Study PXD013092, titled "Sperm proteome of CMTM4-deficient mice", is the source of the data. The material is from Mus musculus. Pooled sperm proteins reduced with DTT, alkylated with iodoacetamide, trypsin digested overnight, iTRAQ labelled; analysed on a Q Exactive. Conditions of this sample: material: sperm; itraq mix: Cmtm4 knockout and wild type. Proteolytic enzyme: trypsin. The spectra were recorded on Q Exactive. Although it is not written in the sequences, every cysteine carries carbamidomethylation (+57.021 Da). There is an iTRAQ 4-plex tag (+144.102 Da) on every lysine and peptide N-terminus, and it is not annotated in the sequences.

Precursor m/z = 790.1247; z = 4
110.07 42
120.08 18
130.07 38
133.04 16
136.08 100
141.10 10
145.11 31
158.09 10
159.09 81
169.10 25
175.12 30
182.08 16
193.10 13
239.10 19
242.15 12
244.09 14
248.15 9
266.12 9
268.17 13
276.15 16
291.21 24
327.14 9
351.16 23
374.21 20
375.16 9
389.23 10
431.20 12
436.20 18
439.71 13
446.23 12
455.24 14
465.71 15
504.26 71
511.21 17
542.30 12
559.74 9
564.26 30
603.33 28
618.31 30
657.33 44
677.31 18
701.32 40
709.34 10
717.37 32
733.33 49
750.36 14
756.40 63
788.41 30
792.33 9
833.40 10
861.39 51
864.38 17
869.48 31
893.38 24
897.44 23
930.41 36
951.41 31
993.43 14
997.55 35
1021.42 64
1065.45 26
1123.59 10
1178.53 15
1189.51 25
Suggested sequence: MIDVNALTDKECDWLNSYHQTCR (confidence 99%)
Formula: C128[13C]6H209N37[15N]2O43S3 | Monoisotopic mass: 3156.4671 Da | Backbone bonds with an ion: 15 of 22 | Protein: Xaa-Pro aminopeptidase 1 (Xpnpep1, Q6P1B1) | Taxon: Mus musculus
Annotation: 175.12 [y1] | 436.20 [y3] | 564.26 [y4] | 701.32 [y5] | 351.16 [y5^2] | 864.38 [y6] | 951.41 [y7] | 1065.45 [y8] | 1178.53 [y9] | 276.15 [b1] | 389.23 [b2] | 504.26 [b3] | 603.33 [b4] | 717.37 [b5] | 788.41 [b6] | 897.44 [b13^2] | 158.09 [y1-17] | 248.15 [a1] | 266.12 [internal-HQ] | 677.31 [internal-DKEC] | 110.07 [imm(H)] | 133.04 [imm(C(cam))] | 136.08 [imm(Y)] | 159.09 [imm(W)] | 145.11 [cleaved tag]